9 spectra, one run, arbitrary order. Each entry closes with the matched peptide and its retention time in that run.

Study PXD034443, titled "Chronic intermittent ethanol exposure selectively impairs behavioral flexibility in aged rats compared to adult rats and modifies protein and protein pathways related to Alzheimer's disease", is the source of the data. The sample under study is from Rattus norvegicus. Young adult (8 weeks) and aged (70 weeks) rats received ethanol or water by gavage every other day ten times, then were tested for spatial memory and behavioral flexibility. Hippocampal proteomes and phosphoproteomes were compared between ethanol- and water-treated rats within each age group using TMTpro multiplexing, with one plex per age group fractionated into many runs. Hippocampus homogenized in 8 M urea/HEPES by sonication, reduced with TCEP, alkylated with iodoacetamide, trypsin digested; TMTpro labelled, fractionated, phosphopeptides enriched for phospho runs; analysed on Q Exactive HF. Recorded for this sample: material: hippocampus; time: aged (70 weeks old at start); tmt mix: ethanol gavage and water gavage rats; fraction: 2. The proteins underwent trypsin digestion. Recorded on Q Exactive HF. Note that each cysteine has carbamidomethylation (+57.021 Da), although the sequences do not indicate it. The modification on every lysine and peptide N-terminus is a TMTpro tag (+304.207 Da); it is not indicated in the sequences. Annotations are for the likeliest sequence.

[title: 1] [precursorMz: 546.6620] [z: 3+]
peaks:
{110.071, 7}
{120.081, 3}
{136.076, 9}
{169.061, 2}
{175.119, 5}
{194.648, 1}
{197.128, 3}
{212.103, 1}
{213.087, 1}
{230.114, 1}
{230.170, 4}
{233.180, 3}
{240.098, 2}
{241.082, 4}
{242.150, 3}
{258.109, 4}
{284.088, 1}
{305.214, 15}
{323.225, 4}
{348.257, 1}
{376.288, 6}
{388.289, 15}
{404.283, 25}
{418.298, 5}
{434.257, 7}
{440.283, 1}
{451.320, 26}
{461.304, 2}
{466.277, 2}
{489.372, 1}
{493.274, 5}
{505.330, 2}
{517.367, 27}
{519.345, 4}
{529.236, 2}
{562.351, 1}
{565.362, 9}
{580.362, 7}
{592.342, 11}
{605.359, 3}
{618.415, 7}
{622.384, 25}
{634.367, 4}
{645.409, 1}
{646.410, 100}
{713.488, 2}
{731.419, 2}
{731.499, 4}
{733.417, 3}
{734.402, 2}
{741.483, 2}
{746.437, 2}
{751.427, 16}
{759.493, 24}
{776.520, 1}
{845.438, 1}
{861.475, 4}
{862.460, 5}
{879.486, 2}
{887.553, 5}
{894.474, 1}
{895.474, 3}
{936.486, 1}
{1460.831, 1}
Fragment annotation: 230.114 [int(QE-CO)]; 240.098 [int(QE-H2O)]; 242.150 [int(IQ)]; 258.109 [int(QE)]; 305.214 [tag ion]; 376.288 [a(1)+]; 404.283 [b(1)+]; 451.320 [y(1)+]; 489.372 [a(2)+]; 517.367 [b(2)+]; 565.362 [y(2)+]; 605.359 [y(3)-NH3+]; 618.415 [a(3)+]; 622.384 [y(3)+]; 646.410 [b(3)+]; 731.499 [a(4)+]; 733.417 [y(4)-H2O+]; 734.402 [y(4)-NH3+]; 741.483 [b(4)-H2O+]; 751.427 [y(4)+]; 759.493 [b(4)+]; 861.475 [y(5)-H2O+]; 862.460 [y(5)-NH3+]; 879.486 [y(5)+]; 887.553 [b(5)+]
Matches:
1. VIEIQEGNK [confident, 99%]
Eluted at 57.2 min

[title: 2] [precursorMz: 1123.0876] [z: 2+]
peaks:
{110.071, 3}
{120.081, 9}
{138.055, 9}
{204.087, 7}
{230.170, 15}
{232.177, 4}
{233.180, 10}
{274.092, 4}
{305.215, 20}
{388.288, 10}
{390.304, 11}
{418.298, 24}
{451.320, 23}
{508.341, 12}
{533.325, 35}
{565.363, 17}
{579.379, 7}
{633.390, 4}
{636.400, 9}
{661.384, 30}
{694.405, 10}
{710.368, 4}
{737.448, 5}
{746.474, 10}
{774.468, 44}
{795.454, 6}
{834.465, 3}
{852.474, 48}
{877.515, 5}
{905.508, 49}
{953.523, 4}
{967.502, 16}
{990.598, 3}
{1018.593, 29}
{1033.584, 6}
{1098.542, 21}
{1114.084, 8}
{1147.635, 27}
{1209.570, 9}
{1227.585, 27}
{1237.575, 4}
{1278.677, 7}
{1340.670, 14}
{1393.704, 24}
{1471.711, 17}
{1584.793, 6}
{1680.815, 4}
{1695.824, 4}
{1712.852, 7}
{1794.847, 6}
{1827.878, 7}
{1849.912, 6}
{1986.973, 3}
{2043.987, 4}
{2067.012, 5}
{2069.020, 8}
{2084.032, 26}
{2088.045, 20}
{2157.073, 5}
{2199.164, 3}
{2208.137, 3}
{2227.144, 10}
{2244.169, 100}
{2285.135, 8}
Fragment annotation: 305.215 [tag ion]; 390.304 [a(1)+]; 418.298 [b(1)+]; 451.320 [y(1)+]; 533.325 [b(2)+]; 565.363 [y(2)+]; 633.390 [a(3)+]; 661.384 [b(3)+]; 694.405 [y(3)+]; 746.474 [a(4)+]; 774.468 [b(4)+]; 795.454 [y(4)+]; 834.465 [y(5)-H2O+]; 852.474 [y(5)+]; 877.515 [a(5)+]; 905.508 [b(5)+]; 967.502 [y(6)+]; 990.598 [a(6)+]; 1018.593 [b(6)+]; 1098.542 [y(7)+]; 1114.084 [p-H2O++]; 1147.635 [b(7)+]; 1209.570 [y(8)-H2O+]; 1227.585 [y(8)+]; 1278.677 [b(8)+]; 1340.670 [y(9)+]; 1393.704 [b(9)+]; 1471.711 [y(10)+]; 1584.793 [y(11)+]; 1680.815 [b(12)+]; 1695.824 [y(12)-NH3+]; 1712.852 [y(12)+]; 1794.847 [b(13)+]; 1827.878 [y(13)+]
Matches:
1. IDQLMIEMDGTENK [confident, 99%]
Eluted at 87.8 min

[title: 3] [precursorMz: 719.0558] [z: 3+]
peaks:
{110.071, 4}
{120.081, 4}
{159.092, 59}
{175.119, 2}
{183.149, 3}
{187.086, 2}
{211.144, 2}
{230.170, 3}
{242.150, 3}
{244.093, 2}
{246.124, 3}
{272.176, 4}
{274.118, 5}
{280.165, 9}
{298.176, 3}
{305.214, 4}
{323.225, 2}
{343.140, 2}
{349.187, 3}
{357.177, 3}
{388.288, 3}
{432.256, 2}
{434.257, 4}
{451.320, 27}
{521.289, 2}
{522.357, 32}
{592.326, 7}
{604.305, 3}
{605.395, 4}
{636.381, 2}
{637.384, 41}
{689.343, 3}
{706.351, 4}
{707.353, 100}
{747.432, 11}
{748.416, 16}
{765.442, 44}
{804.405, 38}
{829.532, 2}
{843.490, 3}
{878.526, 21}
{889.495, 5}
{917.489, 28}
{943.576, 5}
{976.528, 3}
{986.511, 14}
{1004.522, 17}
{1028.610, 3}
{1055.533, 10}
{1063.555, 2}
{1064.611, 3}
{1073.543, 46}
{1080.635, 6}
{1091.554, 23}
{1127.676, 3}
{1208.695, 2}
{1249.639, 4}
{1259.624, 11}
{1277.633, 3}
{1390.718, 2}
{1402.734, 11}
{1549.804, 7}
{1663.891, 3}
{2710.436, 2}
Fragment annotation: 159.092 [immonium W]; 183.149 [int(PL-CO)]; 211.144 [int(PL)]; 242.150 [int(LQ)]; 244.093 [int(QD)]; 246.124 [int(SW-CO)]; 274.118 [int(SW)]; 280.165 [int(PLS-H2O)]; 298.176 [int(PLS)]; 305.214 [tag ion]; 357.177 [int(LQD)]; 434.257 [b(1)+]; 451.320 [y(1)+]; 521.289 [b(2)+]; 522.357 [y(2)+]; 592.326 [b(3)+]; 637.384 [y(3)+]; 689.343 [b(4)-H2O+]; 707.353 [b(4)+]; 747.432 [y(4)-H2O+]; 748.416 [y(4)-NH3+]; 765.442 [y(4)+]; 804.405 [b(5)+]; 878.526 [y(5)+]; 889.495 [a(6)+]; 917.489 [b(6)+]; 976.528 [a(7)+]; 986.511 [b(7)-H2O+]; 1004.522 [b(7)+]; 1063.555 [a(8)+]; 1064.611 [y(6)+]; 1073.543 [b(8)-H2O+]; 1091.554 [b(8)+]; 1249.639 [a(9)+]; 1259.624 [b(9)-H2O+]; 1277.633 [b(9)+]; 1390.718 [b(10)+]
Matches:
1. ESADPLSSWLQDAK [confident, 99%]
Eluted at 88.9 min

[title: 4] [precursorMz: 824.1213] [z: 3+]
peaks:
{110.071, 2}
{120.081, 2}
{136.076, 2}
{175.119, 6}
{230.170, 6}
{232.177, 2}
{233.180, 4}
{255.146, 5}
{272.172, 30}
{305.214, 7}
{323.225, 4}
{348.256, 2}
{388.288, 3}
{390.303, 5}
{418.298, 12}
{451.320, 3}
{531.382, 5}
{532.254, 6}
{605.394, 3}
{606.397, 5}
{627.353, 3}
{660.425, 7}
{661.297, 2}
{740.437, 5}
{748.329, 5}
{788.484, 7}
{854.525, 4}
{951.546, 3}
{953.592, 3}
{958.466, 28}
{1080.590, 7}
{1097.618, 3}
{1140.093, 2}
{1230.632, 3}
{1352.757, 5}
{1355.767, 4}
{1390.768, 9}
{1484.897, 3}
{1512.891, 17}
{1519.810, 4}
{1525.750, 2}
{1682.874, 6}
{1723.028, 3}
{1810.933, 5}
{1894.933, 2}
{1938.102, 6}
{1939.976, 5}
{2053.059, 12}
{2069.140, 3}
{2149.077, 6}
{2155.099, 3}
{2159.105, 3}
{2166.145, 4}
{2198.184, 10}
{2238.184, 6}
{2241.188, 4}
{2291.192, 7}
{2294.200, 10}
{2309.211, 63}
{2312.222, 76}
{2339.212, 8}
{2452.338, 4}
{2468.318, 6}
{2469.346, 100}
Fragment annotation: 136.076 [immonium Y]; 175.119 [y(1)+]; 255.146 [y(2)-NH3+]; 272.172 [y(2)+]; 305.214 [tag ion]; 390.303 [a(1)+]; 418.298 [b(1)+]; 531.382 [b(2)+]; 532.254 [y(4)+]; 660.425 [b(3)+]; 661.297 [y(5)+]; 748.329 [y(6)+]; 788.484 [b(4)+]; 951.546 [b(5)+]; 958.466 [y(8)+]; 1080.590 [b(6)+]; 1390.768 [y(9)+]; 1484.897 [a(7)+]; 1512.891 [b(7)+]; 1519.810 [y(10)+]; 1682.874 [y(11)+]; 1723.028 [b(9)+]; 1810.933 [y(12)+]; 1939.976 [y(13)+]; 2053.059 [y(14)+]
Matches:
1. ILEQYEKPLSEMEPR [confident, 99%]
Eluted at 74.6 min

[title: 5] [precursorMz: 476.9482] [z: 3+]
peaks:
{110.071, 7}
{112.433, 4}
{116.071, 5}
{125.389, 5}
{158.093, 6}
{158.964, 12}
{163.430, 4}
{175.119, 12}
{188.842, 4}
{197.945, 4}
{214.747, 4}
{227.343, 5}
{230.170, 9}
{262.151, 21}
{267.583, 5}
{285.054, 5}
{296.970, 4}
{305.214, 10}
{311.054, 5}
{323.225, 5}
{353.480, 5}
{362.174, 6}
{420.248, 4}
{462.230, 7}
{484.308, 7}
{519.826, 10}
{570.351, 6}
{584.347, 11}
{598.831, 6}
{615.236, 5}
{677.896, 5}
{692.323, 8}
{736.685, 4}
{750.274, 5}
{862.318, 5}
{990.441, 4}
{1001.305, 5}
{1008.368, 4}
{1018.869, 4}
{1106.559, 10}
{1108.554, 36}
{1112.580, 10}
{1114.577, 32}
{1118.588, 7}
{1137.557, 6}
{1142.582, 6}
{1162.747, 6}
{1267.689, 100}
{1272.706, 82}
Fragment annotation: 158.093 [y(1)-NH3+]; 175.119 [y(1)+]; 262.151 [y(2)+]; 305.214 [tag ion]; 462.230 [y(4)+]; 484.308 [b(3)++]; 519.826 [b(4)++]; 584.347 [b(5)++]; 692.323 [y(6)+]
Matches:
1. KTEAESR [confident, 98%]
Eluted at 23.0 min

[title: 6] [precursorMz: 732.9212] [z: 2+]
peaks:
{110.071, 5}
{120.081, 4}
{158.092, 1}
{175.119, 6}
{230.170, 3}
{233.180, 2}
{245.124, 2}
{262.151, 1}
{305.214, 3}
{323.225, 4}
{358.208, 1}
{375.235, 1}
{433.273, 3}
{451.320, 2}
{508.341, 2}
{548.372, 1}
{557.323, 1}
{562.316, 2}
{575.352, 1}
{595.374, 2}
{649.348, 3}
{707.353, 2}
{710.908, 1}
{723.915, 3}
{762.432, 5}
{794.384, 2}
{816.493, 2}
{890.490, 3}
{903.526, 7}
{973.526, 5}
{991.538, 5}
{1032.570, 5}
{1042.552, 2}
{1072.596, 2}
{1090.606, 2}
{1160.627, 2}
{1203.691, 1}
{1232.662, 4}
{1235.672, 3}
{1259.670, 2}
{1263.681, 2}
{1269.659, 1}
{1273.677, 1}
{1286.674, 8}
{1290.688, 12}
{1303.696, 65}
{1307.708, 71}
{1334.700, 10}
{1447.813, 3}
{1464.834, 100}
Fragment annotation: 158.092 [y(1)-NH3+]; 175.119 [y(1)+]; 245.124 [y(2)-NH3+]; 262.151 [y(2)+]; 305.214 [tag ion]; 358.208 [y(3)-NH3+]; 375.235 [y(3)+]; 433.273 [b(1)+]; 562.316 [b(2)+]; 575.352 [y(5)+]; 649.348 [b(3)+]; 723.915 [p-H2O++]; 762.432 [b(4)+]; 816.493 [y(7)+]; 890.490 [b(5)+]; 903.526 [y(8)+]; 973.526 [b(6)-H2O+]; 991.538 [b(6)+]; 1032.570 [y(9)+]; 1072.596 [b(7)-H2O+]; 1090.606 [b(7)+]; 1203.691 [b(8)+]; 1464.834 [p+]
Matches:
1. QESLQTVLSR [confident, 99%]
Eluted at 55.8 min

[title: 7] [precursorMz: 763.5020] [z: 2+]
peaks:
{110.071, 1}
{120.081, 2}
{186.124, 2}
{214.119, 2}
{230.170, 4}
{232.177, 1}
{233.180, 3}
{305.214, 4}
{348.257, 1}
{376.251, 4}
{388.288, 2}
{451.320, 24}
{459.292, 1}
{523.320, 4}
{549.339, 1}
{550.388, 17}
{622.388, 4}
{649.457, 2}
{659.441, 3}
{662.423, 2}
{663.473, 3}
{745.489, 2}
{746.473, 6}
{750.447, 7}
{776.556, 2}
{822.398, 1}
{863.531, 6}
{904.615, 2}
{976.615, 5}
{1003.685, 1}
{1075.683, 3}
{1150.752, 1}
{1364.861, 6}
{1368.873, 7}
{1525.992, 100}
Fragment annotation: 120.081 [immonium F]; 305.214 [tag ion]; 348.257 [a(1)+]; 376.251 [b(1)+]; 451.320 [y(1)+]; 523.320 [b(2)+]; 550.388 [y(2)+]; 622.388 [b(3)+]; 663.473 [y(3)+]; 750.447 [b(4)+]; 776.556 [y(4)+]; 863.531 [b(5)+]; 904.615 [y(5)+]; 976.615 [b(6)+]; 1003.685 [y(6)+]; 1075.683 [b(7)+]; 1150.752 [y(7)+]; 1525.992 [p+]
Matches:
1. AFVQILVK [confident, 99%]
Eluted at 85.2 min

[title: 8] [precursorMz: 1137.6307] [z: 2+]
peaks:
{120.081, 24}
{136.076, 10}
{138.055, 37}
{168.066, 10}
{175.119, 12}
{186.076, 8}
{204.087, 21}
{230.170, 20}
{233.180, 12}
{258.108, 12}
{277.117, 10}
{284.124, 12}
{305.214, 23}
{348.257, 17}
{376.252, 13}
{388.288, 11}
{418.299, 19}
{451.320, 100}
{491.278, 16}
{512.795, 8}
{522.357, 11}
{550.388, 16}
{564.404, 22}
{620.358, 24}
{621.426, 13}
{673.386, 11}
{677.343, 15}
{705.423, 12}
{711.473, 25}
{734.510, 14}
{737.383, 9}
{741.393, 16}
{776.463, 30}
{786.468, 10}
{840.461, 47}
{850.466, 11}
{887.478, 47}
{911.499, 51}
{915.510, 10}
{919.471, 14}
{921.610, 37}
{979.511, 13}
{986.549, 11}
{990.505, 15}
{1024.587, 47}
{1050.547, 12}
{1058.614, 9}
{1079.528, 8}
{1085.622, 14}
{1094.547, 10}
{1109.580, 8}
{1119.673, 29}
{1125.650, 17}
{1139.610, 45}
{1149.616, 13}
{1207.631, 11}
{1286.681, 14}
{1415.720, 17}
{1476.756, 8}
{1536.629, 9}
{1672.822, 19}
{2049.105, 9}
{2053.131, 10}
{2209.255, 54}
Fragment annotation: 120.081 [immonium F]; 305.214 [tag ion]; 348.257 [a(1)+]; 376.252 [b(1)+]; 451.320 [y(1)+]; 491.278 [b(2)+]; 550.388 [y(2)+]; 621.426 [y(3)+]; 673.386 [b(4)-CH4SO+]; 734.510 [y(4)+]; 737.383 [b(4)+]; 786.468 [b(5)-CH4SO+]; 850.466 [b(5)+]; 915.510 [b(6)-CH4SO+]; 979.511 [b(6)+]; 986.549 [b(7)-CH4SO+]; 1050.547 [b(7)+]; 1085.622 [b(8)-CH4SO+]; 1125.650 [y(7)+]; 1149.616 [b(8)+]; 1476.756 [b(11)-CH4SO+]
Matches:
1. ADM[+15.9949]VIEAVFEDLAVK [confident, 99%]
Eluted at 106.0 min

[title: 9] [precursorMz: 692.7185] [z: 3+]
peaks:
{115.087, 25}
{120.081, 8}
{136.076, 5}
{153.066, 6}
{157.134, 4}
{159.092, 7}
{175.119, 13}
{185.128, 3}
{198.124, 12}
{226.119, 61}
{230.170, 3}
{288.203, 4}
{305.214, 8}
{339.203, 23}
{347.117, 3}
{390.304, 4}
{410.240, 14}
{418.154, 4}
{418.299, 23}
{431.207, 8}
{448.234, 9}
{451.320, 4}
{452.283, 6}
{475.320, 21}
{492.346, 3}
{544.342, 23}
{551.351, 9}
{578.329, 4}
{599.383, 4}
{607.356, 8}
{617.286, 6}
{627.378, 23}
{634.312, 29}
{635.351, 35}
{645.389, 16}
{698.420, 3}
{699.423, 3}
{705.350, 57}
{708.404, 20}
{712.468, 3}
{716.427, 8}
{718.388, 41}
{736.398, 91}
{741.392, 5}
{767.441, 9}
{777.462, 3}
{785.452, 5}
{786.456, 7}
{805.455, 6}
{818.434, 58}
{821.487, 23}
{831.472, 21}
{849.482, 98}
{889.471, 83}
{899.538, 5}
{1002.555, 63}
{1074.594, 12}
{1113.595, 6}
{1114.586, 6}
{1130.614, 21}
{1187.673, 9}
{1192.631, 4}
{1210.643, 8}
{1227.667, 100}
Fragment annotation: 157.134 [int(LA-CO)]; 159.092 [immonium W]; 175.119 [y(1)+]; 185.128 [int(LA)]; 198.124 [int(PQ-CO)]; 226.119 [int(PQ)]; 288.203 [y(2)+]; 305.214 [tag ion]; 339.203 [int(LPQ)]; 347.117 [int(WC)]; 390.304 [a(1)+]; 410.240 [int(PQLA)]; 418.154 [int(AWC)]; 418.299 [b(1)+]; 431.207 [y(3)-NH3+]; 448.234 [y(3)+]; 475.320 [b(2)+]; 607.356 [a(3)+]; 617.286 [y(4)-NH3+]; 634.312 [y(4)+]; 635.351 [b(3)+]; 705.350 [y(5)+]; 708.404 [a(4)+]; 718.388 [b(4)-H2O+]; 736.398 [b(4)+]; 818.434 [y(6)+]; 821.487 [a(5)+]; 831.472 [b(5)-H2O+]; 849.482 [b(5)+]; 889.471 [y(7)+]; 1002.555 [y(8)+]; 1074.594 [b(7)+]; 1113.595 [y(9)-NH3+]; 1130.614 [y(9)+]; 1187.673 [b(8)+]; 1210.643 [y(10)-NH3+]; 1227.667 [y(10)+]
Matches:
1. LGCTLPQLAIAWCLR [confident, 99%]
Eluted at 98.9 min